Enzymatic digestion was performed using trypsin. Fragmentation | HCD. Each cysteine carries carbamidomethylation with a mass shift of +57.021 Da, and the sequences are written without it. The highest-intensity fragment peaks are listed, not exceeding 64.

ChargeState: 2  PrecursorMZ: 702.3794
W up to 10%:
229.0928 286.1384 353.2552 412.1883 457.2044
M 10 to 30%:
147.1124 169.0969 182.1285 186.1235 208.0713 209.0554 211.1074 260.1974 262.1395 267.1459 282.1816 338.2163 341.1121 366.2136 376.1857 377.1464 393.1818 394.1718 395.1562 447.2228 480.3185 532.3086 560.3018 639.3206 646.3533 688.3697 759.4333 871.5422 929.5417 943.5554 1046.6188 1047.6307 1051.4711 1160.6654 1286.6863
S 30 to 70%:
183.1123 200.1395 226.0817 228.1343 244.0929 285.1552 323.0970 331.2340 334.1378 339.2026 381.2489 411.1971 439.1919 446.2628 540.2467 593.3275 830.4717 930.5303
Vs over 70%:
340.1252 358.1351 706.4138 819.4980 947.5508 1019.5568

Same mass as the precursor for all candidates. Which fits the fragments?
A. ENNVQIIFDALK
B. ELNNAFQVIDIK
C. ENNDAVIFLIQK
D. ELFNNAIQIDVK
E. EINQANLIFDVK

Candidate A: ENNVQIIFDALK.

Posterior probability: 0.99
Fragment ions: 947.5508: y8 | 340.1252: b3-H2O | 706.4138: y6 | 819.4980: y7 | 358.1351: b3 | 244.0929: b2 | 593.3275: y5 | 930.5303: y8-NH3 | 226.0817: b2-H2O | 200.1395: int. VQ-CO | 228.1343: int. VQ | 331.2340: y3 | 439.1919: b4-H2O | 446.2628: y4 | 334.1378: int. FDA | 147.1124: y1 | 447.2228: int. IFDA | 341.1121: b3-NH3 | 376.1857: int. IFD | 929.5417: y8-H2O | 1160.6654: y10 | 260.1974: y2 | 1047.6307: y9 iso1 | 1046.6188: y9 | 229.0928: int. NN | 457.2044: b4